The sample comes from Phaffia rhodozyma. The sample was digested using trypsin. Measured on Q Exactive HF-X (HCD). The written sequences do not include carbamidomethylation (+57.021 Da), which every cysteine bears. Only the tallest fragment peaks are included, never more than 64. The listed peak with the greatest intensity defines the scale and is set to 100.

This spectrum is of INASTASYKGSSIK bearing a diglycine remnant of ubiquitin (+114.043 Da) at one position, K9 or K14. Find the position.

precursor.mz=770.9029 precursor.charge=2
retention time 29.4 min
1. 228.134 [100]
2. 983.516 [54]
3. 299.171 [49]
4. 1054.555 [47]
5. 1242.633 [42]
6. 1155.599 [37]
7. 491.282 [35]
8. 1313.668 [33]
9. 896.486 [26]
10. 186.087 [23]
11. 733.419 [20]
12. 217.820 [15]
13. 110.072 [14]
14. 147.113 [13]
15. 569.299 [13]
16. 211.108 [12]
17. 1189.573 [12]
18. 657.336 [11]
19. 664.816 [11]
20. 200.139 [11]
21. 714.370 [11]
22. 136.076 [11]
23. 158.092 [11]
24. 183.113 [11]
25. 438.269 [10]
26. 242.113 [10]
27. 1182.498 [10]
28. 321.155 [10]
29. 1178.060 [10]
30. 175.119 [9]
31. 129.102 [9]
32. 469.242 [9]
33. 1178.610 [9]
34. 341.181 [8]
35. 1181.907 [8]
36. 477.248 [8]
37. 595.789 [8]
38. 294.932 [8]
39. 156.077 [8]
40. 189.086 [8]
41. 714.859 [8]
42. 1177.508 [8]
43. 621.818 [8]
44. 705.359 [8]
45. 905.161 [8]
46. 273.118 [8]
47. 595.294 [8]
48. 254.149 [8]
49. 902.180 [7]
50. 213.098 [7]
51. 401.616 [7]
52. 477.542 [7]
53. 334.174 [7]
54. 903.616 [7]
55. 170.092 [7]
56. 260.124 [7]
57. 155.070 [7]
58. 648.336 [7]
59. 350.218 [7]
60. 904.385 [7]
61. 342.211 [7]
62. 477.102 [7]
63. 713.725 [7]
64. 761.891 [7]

Compatible with y1 at 147.113 and y5 at 491.282: K9. Not compatible: K14. The modified site is K9, giving INASTASYK[+114.0429]GSSIK.

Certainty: 0.99
Peak annotations: 147.113 (y1 +K) | 491.282 (y5) | 733.419 (y6 +K[+114.0429]) | 896.486 (y7 +Y) | 983.516 (y8 +S) | 1054.555 (y9 +A) | 1155.599 (y10 +T) | 1242.633 (y11 +S) | 621.818 (y11²⁺) | 1313.668 (y12 +A) | 657.336 (y12²⁺) | 228.134 (b2 +IN) | 299.171 (b3 +A) | 129.102 (y1-H2O) | 569.299 (y10-H2O²⁺) | 648.336 (y12-H2O²⁺) | 705.359 (y13-H2O²⁺) | 211.108 (b2-NH3) | 469.242 (b5-H2O) | 200.139 (a2) | 761.891 (precursor-H2O²⁺) | 158.092 (internal-NA-CO) | 186.087 (internal-NA) | 189.086 (internal-ST) | 242.113 (internal-AST-H2O) | 260.124 (internal-AST) | 273.118 (internal-NAS) | 136.076 (Y immonium)